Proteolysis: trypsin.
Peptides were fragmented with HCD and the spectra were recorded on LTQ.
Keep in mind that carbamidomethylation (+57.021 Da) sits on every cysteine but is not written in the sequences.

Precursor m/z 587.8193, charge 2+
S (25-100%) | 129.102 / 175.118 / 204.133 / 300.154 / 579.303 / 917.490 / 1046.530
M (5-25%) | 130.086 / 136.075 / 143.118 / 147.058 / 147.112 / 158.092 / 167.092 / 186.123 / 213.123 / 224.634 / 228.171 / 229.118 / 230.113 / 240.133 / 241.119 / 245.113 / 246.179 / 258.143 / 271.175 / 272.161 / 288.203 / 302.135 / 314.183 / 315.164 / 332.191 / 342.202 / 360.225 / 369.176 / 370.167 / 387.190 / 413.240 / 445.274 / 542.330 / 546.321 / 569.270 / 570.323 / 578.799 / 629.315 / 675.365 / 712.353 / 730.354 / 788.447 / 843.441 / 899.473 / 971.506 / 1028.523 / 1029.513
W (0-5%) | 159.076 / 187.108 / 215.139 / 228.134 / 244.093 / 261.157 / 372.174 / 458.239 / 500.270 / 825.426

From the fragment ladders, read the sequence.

The neutral mass of the precursor (m/z 587.8193, 2+) is 1173.624 Da.

y ions in order from the C-terminus, measured from water plus a proton (19.018):
y1 147.112: +128.094 = K
y2 204.133: +57.021 = G
y3 332.191: +128.058 = Q
y4 445.274: +113.083 = L/I
y5 546.321: +101.047 = T
y6 675.365: +129.044 = E
y7 788.447: +113.082 = L/I
y8 917.490: +129.043 = E
y9 1046.530: +129.040 = E
Spacing between the final y ion and MH+: 128.10 = K

The b ions, taken from the N-terminus, build up from a proton (1.007):
b2 258.143: +257.136 = possibly A + W, or E + K, or R + T
b3 387.190: +129.047 = E
b4 500.270: +113.080 = L/I
b5 629.315: +129.045 = E
b6 730.354: +101.039 = T
b7 843.441: +113.087 = L/I
b8 971.506: +128.065 = Q
b9 1028.523: +57.017 = G
From the end of the b ladder to the whole peptide (MH+, less water): 128.10 = K

Sequence matched: KEELETLQGK (theoretical mass 1173.624 Da). The ladders do not distinguish L from I.

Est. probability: 0.99
Annotation: 129.102 (y1-H2O+), 130.086 (y1-NH3+), 147.112 (y1+), 186.123 (y2-H2O+), 187.108 (y2-NH3+), 204.133 (y2+), 215.139 (internal TL), 240.133 (b2-H2O+), 241.119 (b2-NH3+), 258.143 (b2+), 314.183 (y3-H2O+), 332.191 (y3+), 369.176 (b3-H2O+), 372.174 (internal EEL), 387.190 (b3+), 445.274 (y4+), 500.270 (b4+), 546.321 (y5+), 579.303 (parent-NH3++), 629.315 (b5+), 675.365 (y6+), 712.353 (b6-H2O+), 730.354 (b6+), 788.447 (y7+), 825.426 (b7-H2O+), 843.441 (b7+), 899.473 (y8-H2O+), 917.490 (y8+), 971.506 (b8+), 1028.523 (b9+), 1029.513 (y9-NH3+), 1046.530 (y9+)